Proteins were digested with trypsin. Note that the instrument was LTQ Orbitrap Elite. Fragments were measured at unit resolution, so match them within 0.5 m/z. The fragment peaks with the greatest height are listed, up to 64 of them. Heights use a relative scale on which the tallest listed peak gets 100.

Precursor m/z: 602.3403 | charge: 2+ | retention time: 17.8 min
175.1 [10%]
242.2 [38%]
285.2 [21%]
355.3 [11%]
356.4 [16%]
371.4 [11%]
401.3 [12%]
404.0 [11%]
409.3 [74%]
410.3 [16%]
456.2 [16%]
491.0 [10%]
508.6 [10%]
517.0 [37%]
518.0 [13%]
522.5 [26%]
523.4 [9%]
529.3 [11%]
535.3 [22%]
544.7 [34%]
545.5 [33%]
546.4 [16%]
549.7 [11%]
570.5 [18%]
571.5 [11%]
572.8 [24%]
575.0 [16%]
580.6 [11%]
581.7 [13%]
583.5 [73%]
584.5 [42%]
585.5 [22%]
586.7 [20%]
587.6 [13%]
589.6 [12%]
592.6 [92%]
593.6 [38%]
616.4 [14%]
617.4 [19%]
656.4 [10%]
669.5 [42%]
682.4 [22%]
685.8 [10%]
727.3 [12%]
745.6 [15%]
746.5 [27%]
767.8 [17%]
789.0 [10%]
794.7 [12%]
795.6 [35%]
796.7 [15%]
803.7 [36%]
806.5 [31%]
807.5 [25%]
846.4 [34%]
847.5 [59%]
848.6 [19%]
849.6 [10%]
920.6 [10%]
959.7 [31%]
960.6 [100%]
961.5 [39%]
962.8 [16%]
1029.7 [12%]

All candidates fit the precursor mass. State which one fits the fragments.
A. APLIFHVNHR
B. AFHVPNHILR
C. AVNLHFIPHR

C - AVNLHFIPHR. Totals of matched b and y ions: 3 for A, 6 for B and 12 for C.

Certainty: very strong
Fragment matches: y1+ (175.1); y3+ (409.3); y4+ (522.5); y5+ (669.5); y6+ (806.5); y6++ (404.0); b3+ (285.2); b5+ (535.3); b6+ (682.4); b7+ (795.6); b9+ (1029.7); y3+ 13C (410.3); y4+ 13C (523.4); b7+ 13C (796.7)